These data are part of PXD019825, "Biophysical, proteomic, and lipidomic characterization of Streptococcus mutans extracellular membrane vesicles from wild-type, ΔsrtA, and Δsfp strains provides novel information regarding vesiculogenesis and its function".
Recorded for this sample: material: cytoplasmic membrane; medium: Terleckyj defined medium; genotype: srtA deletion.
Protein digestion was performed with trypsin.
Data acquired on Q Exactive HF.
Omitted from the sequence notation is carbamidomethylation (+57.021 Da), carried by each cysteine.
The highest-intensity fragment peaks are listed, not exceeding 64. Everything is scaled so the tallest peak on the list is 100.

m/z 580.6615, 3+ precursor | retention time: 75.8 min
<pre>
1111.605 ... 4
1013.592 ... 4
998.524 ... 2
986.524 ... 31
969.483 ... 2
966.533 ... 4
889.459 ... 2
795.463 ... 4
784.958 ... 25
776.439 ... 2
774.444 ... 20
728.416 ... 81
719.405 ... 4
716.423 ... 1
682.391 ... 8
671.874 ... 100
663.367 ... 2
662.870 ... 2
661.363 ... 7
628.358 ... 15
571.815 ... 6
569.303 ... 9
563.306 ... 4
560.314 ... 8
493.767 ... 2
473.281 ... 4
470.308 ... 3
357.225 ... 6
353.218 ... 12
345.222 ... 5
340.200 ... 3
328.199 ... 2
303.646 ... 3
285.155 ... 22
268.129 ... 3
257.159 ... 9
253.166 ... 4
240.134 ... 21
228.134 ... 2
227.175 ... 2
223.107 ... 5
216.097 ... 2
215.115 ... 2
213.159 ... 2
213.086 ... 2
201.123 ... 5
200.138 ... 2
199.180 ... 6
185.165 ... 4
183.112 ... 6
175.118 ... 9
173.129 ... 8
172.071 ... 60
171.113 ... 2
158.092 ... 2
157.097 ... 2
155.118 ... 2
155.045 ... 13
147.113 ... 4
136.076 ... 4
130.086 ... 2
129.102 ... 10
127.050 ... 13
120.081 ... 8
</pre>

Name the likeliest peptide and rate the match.
1. GNLLSLRPDITSQIGR, 0.99

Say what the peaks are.
155.045	b2-NH3+
158.092	y1-NH3+
171.113	IG internal
172.071	b2+
173.129	LS-CO internal
175.118	y1+
183.112	LS-H2O internal
199.180	LL-CO internal
200.138	NL-CO internal
201.123	LS internal
213.086	PD internal
215.115	y2-NH3+
216.097	SQ internal
227.175	LL internal
228.134	NL internal
257.159	a3+
268.129	b3-NH3+
285.155	b3+
328.199	y3-NH3+
345.222	y3+
357.225	SLR internal
470.308	LSLR internal
473.281	y4+
493.767	y9++
560.314	y5+
563.306	y10-NH3++
571.815	y10++
628.358	y11++
661.363	y6+
662.870	y12-H2O++
663.367	y12-NH3++
671.874	y12++
719.405	y13-H2O++
728.416	y13++
774.444	y7+
776.439	y14-NH3++
784.958	y14++
966.533	b9+
986.524	y9+

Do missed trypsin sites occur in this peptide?
None were missed.